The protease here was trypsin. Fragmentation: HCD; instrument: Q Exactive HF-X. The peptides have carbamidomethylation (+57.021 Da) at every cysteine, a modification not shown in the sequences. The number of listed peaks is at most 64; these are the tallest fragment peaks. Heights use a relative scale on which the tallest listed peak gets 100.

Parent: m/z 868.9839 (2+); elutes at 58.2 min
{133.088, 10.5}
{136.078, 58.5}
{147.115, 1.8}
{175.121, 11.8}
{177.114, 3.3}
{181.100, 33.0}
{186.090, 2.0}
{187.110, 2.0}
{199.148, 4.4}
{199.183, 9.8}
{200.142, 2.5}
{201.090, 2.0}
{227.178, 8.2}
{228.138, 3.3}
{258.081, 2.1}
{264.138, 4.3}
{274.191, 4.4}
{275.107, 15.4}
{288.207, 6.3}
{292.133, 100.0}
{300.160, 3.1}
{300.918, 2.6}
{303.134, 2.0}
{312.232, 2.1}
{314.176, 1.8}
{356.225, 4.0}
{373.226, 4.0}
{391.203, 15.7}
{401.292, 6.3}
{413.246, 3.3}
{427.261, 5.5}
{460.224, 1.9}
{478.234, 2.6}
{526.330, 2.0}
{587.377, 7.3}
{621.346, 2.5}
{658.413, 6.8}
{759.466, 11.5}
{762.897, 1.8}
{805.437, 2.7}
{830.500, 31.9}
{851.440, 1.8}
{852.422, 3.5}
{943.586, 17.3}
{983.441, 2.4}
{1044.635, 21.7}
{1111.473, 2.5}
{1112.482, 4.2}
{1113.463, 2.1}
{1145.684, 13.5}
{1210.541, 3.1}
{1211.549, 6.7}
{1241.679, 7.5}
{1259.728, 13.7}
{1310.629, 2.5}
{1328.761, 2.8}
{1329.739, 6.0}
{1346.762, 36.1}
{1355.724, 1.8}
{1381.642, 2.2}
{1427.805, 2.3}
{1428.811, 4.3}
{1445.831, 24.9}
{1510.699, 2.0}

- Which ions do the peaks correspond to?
  136.08 (imm(Y)); 175.12 (y1); 187.11 (int(VS)); 200.14 (int(QV-CO)); 228.14 (int(QV)); 264.14 (a2); 275.11 (b2-NH3); 288.21 (y2); 292.13 (b2); 303.13 (int(SNT)); 391.20 (b3); 401.29 (y3); 460.22 (b4-H2O); 478.23 (b4); 587.38 (y4); 658.41 (y5); 759.47 (y6); 830.50 (y7); 943.59 (y8); 1044.64 (y9); 1145.68 (y10); 1259.73 (y11); 1328.76 (y12-H2O); 1329.74 (y12-NH3); 1346.76 (y12); 1428.81 (y13-NH3); 1445.83 (y13)

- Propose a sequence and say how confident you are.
  YQVSNTTIATAWILR
Certainty: 0.99
Looks chimeric with: LIEAVVETDEDLMMK, charge 2, m/z 868.44; its peaks: 147.12 (y1); 227.18 (b2); 356.23 (b3); 427.26 (b4); 526.33 (b5); 1111.47 (y9)